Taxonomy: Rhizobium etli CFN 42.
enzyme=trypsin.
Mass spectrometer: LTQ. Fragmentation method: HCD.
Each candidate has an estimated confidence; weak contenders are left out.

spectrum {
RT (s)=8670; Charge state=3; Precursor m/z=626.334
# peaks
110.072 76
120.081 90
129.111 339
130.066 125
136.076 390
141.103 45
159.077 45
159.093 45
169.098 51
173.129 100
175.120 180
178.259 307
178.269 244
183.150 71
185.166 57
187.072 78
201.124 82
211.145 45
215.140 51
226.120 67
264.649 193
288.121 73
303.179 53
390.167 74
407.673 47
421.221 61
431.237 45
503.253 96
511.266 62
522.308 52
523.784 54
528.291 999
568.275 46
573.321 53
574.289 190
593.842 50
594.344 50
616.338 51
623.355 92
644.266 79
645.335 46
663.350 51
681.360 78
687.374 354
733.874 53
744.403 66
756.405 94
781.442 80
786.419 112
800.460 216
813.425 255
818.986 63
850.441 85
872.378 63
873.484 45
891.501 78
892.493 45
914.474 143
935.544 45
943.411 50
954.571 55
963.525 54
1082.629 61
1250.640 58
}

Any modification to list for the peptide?
No reportable modification.

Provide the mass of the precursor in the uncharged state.
Taking the proton mass 1.00728 off the m/z and then multiplying by 3 gives 1875.980 Da.

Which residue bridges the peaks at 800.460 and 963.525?
gap=163.065; residue=tyrosine (Y); residue mass=163.063

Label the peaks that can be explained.
175.120 y1, 303.179 y2, 431.237 y3, 528.291 y4, 264.649 y4++, 756.405 y6, 813.425 y7, 914.474 y8, 211.145 b2, 503.253 b4, 616.338 b5, 687.374 b6, 800.460 b7, 963.525 b8, 1250.640 b11, 511.266 y4-NH3, 183.150 a2, 159.077 int TG, 187.072 int GE, 226.120 int PQ, 288.121 int TGE, 390.167 int PEY, 574.289 int PEYIA, 136.076 Imm-Y

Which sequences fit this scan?
IPEYIAIYTGEVPQQR
Confidence in the match: almost certain

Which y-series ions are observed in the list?
y1, y2, y3, y4, y6, y7 and y8.

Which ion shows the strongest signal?
The signal at m/z 528.291 is annotated y4: the last 4 residues (PQQR), charge 1+.

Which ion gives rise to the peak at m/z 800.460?
It is b7 at m/z 800.460: the first 7 residues (IPEYIAI), charge 1+.